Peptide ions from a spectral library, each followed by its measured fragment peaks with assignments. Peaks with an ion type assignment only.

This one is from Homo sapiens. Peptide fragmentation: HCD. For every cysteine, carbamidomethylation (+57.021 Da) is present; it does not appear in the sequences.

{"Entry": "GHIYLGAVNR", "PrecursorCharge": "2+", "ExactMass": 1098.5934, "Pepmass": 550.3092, "peaks": [[110.072, 6, "imm(H)"], [136.077, 2, "imm(Y)"], [167.094, 16, "a2"], [175.120, 5, "y1"], [195.089, 100, "b2"], [272.137, 3, "y2-NH3"], [277.156, 2, "internal IY"], [280.179, 3, "a3"], [289.164, 2, "y2"], [290.162, 5, "b3-H2O"], [308.174, 40, "b3"], [443.245, 3, "a4"], [459.270, 3, "y4"], [471.238, 9, "b4"], [499.268, 2, "y5-NH3"], [516.292, 33, "y5"], [521.797, 2, "y9 2+"], [584.323, 4, "b5"], [629.378, 29, "y6"], [775.415, 2, "y7-NH3"], [792.441, 76, "y7"], [888.503, 1, "y8-NH3"], [905.525, 56, "y8"]]}
How sure: very high, 99%

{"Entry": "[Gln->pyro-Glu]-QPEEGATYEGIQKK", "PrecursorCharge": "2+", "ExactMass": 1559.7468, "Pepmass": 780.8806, "peaks": [[129.102, 85, "y1-H2O"], [130.086, 39, "y1-NH3"], [147.113, 88, "y1"], [181.097, 69, "a2"], [209.092, 96, "b2"], [227.103, 37, "internal PE"], [241.082, 66, "internal EE-H2O"], [257.161, 28, "internal QK"], [259.093, 71, "internal EE"], [275.208, 54, "y2"], [298.104, 91, "internal EEG-H2O"], [299.172, 18, "internal GIQ"], [310.141, 20, "a3"], [316.114, 98, "internal EEG"], [338.135, 96, "b3"], [350.136, 15, "internal YEG"], [385.256, 36, "y3-H2O"], [386.240, 35, "y3-NH3"], [403.266, 60, "y3"], [451.183, 20, "internal TYEG"], [467.178, 38, "b4"], [506.189, 36, "b5-H2O"], [516.350, 15, "y4"], [524.199, 83, "b5"], [573.375, 92, "y5"], [595.236, 27, "b6"], [678.272, 30, "b7-H2O"], [696.284, 19, "b7"], [702.414, 61, "y6"], [865.478, 72, "y7"], [966.527, 100, "y8"], [1037.564, 37, "y9"], [1094.584, 80, "y10"], [1352.670, 14, "y12"]]}
How sure: very high, 99%

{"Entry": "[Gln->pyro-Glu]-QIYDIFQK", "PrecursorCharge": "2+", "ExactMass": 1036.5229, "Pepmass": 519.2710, "peaks": [[120.082, 12, "imm(F)"], [129.103, 10, "y1-H2O"], [130.087, 9, "y1-NH3"], [136.076, 100, "imm(Y)"], [147.113, 18, "y1"], [197.129, 37, "a2"], [201.124, 7, "internal DI-CO"], [225.124, 5, "b2"], [229.119, 6, "internal DI"], [251.103, 7, "internal YD-CO"], [257.162, 10, "y2-H2O"], [258.146, 19, "y2-NH3"], [275.173, 15, "y2"], [276.135, 20, "internal FQ"], [279.097, 40, "internal YD"], [360.192, 3, "a3"], [376.187, 4, "internal DIF"], [388.188, 10, "b3"], [392.184, 5, "internal IYD"], [407.213, 4, "y6 2+"], [422.242, 49, "y3"], [503.216, 24, "b4"], [535.327, 36, "y4"], [632.344, 2, "y5-H2O"], [633.328, 7, "y5-NH3"], [650.354, 53, "y5"], [813.417, 18, "y6"]]}
How sure: very high, 99%

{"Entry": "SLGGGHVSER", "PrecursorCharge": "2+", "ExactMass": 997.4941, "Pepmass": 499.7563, "peaks": [[110.072, 2, "imm(H)"], [173.129, 90, "a2"], [175.120, 11, "y1"], [201.124, 15, "b2"], [258.145, 2, "b3"], [304.165, 1, "y2"], [309.131, 2, "internal GGGH"], [314.165, 9, "y5 2+"], [342.676, 5, "y6 2+"], [371.187, 11, "y7 2+"], [391.196, 21, "y3"], [399.698, 58, "y8 2+"], [456.239, 18, "y9 2+"], [473.232, 3, "y4-NH3"], [490.266, 21, "y4"], [490.748, 3, "precursor-H2O 2+"], [608.311, 3, "b7"], [610.295, 4, "y5-NH3"], [627.327, 10, "y5"], [684.349, 6, "y6"], [741.368, 12, "y7"], [781.362, 4, "y8-NH3"], [798.387, 100, "y8"]]}
How sure: very high, 99%